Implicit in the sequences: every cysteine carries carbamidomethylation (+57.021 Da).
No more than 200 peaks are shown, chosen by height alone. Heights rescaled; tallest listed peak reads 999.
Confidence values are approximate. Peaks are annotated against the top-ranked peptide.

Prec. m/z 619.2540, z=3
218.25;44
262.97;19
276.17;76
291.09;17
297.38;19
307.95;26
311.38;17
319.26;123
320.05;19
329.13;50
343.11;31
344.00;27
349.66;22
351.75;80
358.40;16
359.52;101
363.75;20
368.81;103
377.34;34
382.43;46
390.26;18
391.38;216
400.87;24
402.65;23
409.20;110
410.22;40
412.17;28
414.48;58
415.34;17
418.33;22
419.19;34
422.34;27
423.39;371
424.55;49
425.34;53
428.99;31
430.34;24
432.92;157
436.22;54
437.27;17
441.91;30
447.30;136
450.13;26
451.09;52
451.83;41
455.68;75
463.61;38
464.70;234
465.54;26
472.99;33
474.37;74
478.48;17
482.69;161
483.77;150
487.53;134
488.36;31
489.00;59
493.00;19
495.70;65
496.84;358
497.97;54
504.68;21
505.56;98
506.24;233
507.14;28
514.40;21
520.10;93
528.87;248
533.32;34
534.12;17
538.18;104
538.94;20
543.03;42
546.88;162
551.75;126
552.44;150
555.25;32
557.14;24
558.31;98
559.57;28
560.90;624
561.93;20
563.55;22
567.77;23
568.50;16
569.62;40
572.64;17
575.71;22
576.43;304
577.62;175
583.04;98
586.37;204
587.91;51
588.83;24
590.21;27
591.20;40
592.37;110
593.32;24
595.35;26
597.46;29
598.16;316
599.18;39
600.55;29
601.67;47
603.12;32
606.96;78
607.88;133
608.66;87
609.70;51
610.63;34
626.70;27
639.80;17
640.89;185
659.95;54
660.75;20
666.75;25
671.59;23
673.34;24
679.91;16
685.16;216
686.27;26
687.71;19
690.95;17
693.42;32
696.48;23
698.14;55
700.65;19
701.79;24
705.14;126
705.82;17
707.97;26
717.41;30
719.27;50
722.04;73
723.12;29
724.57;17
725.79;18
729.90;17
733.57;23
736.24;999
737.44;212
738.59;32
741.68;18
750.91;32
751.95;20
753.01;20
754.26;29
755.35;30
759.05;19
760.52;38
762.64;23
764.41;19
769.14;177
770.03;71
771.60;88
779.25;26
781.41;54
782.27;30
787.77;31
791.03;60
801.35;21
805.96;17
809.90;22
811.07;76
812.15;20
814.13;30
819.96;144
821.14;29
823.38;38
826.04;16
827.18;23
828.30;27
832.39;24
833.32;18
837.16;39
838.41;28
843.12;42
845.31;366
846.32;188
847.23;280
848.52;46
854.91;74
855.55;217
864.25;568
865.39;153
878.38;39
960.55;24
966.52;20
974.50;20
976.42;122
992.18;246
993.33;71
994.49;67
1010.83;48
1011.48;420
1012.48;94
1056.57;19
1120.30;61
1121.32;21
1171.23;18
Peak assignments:
y(3)+	319.26
y(4)+	447.30
y(5)+	576.43
y(6)+	736.24
y(6)++	368.81
y(7)+	864.25
y(7)++	432.92
y(8)+	1011.48
y(8)++	506.24
y(9)++	586.37
b(2)+	276.17
b(4)+	538.18
b(5)+	685.16
b(6)+	845.31
b(6)++	423.39
b(7)+	992.18
b(7)++	496.84
b(8)+	1120.30
b(8)++	560.90
b(9)++	640.89
b(10)++	705.14
b(11)++	769.14
b(12)++	819.96
b(13)++	855.55
y(5)-H2O+	558.31
b(4)-H2O+	520.10
b(8)-H2O++	551.75
b(5)+ iso1	686.27
y(6)+ iso1	737.44
b(6)+ iso1	846.32
y(7)+ iso1	865.39
b(7)+ iso1	993.33
y(8)+ iso1	1012.48
b(8)+ iso1	1121.32
Best match: M(ox)KDM(ox)FCFQCEQTAK
P(correct): 99%
Mods: oxidation on M1 and oxidation on M4
Formula: C76H118N20O26S4
Theoretical neutral mass: 1854.7409 Da
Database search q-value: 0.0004
Stretches of unproven order: M1-K2, D3-M4

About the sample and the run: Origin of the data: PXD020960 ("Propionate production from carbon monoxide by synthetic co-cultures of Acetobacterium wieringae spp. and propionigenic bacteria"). The study covers Acetobacterium wieringae and Anaerotignum neopropionicum DSM 3847. Sample details: strain: Acetobacterium wieringae strain JM + Anaerotignum neopropionicum DSM 3847; material: cell pellet; treatment: carbon monoxide with 20 mM acetate; medium: basal medium with 1 mM formate, 0.1 g/L yeast extract, 20 mM acetate, CO/N2/CO2 (50:30:20) headspace; time: day 4; extract: SDS lysate, in-gel trypsin digest; fraction: gel slice 2. The protease here was trypsin. These are CID spectra acquired on LTQ Orbitrap. Fragment masses are of low resolution, good to about 0.5 m/z.